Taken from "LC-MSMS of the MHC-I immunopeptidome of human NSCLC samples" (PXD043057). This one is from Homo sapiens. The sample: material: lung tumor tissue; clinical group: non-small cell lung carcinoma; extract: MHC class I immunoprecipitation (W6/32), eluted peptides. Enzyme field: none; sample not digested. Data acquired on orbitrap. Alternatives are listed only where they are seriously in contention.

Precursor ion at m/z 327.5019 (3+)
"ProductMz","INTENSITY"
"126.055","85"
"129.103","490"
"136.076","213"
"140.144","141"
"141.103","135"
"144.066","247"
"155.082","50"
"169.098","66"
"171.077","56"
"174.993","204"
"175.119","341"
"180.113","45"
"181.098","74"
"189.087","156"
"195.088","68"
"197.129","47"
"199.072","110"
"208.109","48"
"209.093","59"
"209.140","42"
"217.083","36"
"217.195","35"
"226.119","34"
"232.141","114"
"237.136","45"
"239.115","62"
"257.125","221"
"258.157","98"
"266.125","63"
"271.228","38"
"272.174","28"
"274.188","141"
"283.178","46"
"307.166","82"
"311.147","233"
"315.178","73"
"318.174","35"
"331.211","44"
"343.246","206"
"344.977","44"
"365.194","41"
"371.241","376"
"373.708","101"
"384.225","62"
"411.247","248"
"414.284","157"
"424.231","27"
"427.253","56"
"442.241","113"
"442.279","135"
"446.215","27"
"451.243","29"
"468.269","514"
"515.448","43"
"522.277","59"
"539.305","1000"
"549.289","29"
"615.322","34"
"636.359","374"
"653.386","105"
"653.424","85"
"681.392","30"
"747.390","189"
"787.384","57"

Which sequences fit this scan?
DTQPAGHVR (99%)

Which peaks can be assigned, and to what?
175.12  y1
189.09  a2
199.07  b2-18
217.08  b2
226.12  int(PAG)
266.13  int(AGH)
274.19  y2
365.19  int(AGHV)
411.25  y3
424.23  y8-18^2+
451.24  y4-17
468.27  y4
522.28  y5-17
539.31  y5
636.36  y6
747.39  y7-17

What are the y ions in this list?
y1, y2, y3, y4, y5 and y6.